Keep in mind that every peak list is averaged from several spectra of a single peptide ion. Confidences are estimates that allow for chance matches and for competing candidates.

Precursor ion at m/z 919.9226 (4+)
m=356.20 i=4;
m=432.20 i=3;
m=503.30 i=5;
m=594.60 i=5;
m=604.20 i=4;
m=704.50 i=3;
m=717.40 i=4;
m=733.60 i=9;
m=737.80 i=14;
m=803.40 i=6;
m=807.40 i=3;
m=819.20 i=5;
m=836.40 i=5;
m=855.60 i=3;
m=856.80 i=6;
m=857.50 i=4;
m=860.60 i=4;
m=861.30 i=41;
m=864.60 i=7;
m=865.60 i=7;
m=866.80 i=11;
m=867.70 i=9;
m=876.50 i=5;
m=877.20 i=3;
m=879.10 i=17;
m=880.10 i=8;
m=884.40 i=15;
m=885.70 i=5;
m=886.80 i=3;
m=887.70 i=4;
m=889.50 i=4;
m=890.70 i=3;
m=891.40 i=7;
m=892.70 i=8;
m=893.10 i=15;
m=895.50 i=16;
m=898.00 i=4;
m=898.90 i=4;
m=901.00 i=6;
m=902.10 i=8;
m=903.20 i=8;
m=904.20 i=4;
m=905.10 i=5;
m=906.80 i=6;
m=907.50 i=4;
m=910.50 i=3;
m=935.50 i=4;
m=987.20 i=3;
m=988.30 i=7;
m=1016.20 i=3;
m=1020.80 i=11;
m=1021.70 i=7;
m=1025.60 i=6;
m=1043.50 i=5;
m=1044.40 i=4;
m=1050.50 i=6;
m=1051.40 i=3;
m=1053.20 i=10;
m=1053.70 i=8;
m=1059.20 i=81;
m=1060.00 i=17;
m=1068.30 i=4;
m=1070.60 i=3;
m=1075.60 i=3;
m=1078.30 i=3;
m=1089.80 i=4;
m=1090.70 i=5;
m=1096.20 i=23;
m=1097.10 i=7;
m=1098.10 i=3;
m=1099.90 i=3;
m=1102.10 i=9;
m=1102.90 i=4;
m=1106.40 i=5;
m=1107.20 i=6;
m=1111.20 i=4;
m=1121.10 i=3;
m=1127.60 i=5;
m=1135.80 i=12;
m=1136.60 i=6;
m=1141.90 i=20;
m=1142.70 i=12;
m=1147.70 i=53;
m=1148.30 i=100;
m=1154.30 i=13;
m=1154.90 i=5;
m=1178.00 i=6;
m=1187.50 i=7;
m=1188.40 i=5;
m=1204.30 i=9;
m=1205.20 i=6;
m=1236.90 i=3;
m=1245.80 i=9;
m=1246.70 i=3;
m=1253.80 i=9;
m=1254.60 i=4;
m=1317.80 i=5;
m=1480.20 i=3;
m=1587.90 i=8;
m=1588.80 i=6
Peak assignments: 503.30 [b4] | 604.20 [y6] | 717.40 [y7] | 733.60 [y13++] | 879.10 [y23+++] | 935.50 [y9] | 1020.80 [y18++ or y27-H2O+++] | 1043.50 [b9] | 1050.50 [y10] | 1051.40 [y10 M+1] | 1059.20 [y28+++] | 1102.10 [y29+++] | 1135.80 [y20++] | 1147.70 [y30+++] | 1187.50 [y11] | 1188.40 [y11 M+1] | 1204.30 [y21++] | 1245.80 [b21++] | 1253.80 [y22++] | 1317.80 [y23++] | 1587.90 [y28++]
Sequences that fit:
- VHHEPQLSDKVHNDAQNFDYDHDAFLGAEEAK 0.99
Modified residues: none
Elemental formula: C160H230N46O55
Share of listed intensity explained: 31%
Backbone bonds with an ion: 13 of 31
Order not fixed by the main ion series: V1-H2, P5-D9, N13-D19, Y20-D21, A24-F25, G27-K32

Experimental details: The material is from Rattus norvegicus. Tandem mass spectra were obtained by CID. Fragment m/z values are accurate only to about 0.5.